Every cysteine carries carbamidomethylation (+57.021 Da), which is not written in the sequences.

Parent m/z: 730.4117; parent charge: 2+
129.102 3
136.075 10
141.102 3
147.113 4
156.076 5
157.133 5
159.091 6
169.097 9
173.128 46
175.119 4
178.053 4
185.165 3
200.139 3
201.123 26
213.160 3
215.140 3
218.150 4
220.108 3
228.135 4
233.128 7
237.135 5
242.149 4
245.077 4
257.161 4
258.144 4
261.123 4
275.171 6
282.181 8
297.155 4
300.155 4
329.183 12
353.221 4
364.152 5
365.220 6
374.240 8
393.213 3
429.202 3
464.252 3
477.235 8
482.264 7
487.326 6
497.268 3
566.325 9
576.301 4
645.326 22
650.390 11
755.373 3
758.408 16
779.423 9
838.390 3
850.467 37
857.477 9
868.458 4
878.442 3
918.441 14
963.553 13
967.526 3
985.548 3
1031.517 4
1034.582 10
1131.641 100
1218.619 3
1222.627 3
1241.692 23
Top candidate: SLQPAIAEYIVQK
Confidence in the match: 99%
Other candidates: none
PTMs: none; Elemental formula: C67H110N16O20; Calculated monoisotopic mass: 1458.8082 Da; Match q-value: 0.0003; From protein: Histone-lysine N-methyltransferase SUV39H2 (Suv39h2, Q9EQQ0); Residues: 185-197; Protein's organism: Mus musculus
Fragment matches:
147.113 y1
275.171 y2
374.240 y3
487.326 y4
650.390 y5
779.423 y6
850.467 y7
963.553 y8
1034.582 y9
1131.641 y10
566.325 y10++
201.123 b2
329.183 b3
497.268 b5
129.102 y1-H2O
257.161 y2-H2O
258.144 y2-NH3
1241.692 y11-H2O
173.128 a2
141.102 int(PA-CO)
169.097 int(PA)
185.165 int(IV-CO)
200.139 int(VQ-CO)
213.160 int(IV)
228.135 int(VQ)
242.149 int(LQ)
282.181 int(PAI)
297.155 int(QPA)
353.221 int(PAIA)
364.152 int(AEY)
477.235 int(IAEY)
482.264 int(PAIAE)
645.326 int(PAIAEY)
136.075 immonium Y

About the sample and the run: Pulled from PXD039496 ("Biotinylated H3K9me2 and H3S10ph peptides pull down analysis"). Source organism: Mus musculus. Recorded for this sample: strain: EGFP-SSC cell line; material: spermatogonial stem cell lysate; treatment: H3S10ph peptide bait; time: 48 h differentiation co-culture; extract: biotin-streptavidin peptide pull-down, on-bead digest. The protease here was trypsin. Acquisition instrument: Orbitrap Fusion Lumos. The peak lists were processed by MaxQuant, which moves fragments of known charge to their 1+ m/z.